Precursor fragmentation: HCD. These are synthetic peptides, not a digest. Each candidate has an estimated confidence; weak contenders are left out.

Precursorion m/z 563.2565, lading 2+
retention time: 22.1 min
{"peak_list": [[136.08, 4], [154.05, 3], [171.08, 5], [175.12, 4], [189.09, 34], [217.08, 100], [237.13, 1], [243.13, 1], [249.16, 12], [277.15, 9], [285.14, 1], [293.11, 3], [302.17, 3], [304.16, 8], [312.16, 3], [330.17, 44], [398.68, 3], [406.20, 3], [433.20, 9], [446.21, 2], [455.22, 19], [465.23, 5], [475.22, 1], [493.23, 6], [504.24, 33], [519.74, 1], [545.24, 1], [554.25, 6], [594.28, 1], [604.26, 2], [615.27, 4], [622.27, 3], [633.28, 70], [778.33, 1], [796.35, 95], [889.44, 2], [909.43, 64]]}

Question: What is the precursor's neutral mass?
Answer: A neutral mass of 1124.498 Da follows from (m/z − 1.00728) × 2.

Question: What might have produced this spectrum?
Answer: SELYEAEER
Chance of being right: 99%
Other possibilities: none found

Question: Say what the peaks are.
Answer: imm Y (136.08), y1+ (175.12), a2+ (189.09), b2+ (217.08), int EL (243.13), int LY-CO (249.16), int LY (277.15), int YE (293.11), a3+ (302.17), y2+ (304.16), b3-H2O+ (312.16), b3+ (330.17), y6++ (398.68), int ELY (406.20), y3+ (433.20), y7-H2O++ (446.21), y7++ (455.22), a4+ (465.23), b4-H2O+ (475.22), b4+ (493.23), y4+ (504.24), y8++ (519.74), precursor-H2O++ (554.25), a5+ (594.28), b5-H2O+ (604.26), y5-H2O+ (615.27), b5+ (622.27), y5+ (633.28), y6-H2O+ (778.33), y6+ (796.35), y7+ (909.43)

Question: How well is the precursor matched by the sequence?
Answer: The m/z calculates to 563.2566, so the error is -0.1 ppm.

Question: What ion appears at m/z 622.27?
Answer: The peak at m/z 622.27 belongs to b5+, i.e. the first 5 residues (SELYE), charge 1+.